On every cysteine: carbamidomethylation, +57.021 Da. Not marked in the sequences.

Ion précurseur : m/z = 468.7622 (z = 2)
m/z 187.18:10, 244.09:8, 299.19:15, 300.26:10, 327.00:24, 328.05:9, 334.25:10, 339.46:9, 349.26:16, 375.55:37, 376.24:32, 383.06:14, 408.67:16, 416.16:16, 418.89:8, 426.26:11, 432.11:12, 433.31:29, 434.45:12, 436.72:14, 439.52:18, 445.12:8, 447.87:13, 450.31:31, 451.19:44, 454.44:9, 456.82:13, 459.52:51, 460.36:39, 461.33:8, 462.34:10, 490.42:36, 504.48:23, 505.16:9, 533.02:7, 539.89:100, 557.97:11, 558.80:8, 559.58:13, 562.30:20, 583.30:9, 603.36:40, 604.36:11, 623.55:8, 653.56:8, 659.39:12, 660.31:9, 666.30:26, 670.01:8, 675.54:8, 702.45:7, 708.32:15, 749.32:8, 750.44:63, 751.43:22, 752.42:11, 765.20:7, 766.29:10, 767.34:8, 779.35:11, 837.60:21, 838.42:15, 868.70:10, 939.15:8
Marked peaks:
750.44 y6
459.52 prec-H2O 2+
603.36 y5
433.31 b4
504.48 y4
751.43 y6 iso1
837.60 y7
562.30 b5
434.45 b4 iso1
604.36 y5 iso1
187.18 b2
334.25 b3
675.54 b6
Likeliest peptide: VSFVELSR
Match probability: 99%
Modified residues: none | Chemical formula: C42H69N11O13 | Monoisotopic mass: 935.5076 Da | Mass error: +2.4 ppm | Neutral mass: 935.510 Da | Stretches of unproven order: S7-R8

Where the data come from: Material from Ceratopteris richardii was analysed. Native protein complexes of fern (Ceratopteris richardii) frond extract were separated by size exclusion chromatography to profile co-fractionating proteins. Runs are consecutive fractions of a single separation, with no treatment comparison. Recorded for this sample: run type: fraction series; material: frond extract; extract: native extract, size exclusion chromatography. The protease here was trypsin. Tandem mass spectra were obtained on Orbitrap Fusion. Fragment m/z values are accurate only to about 0.5.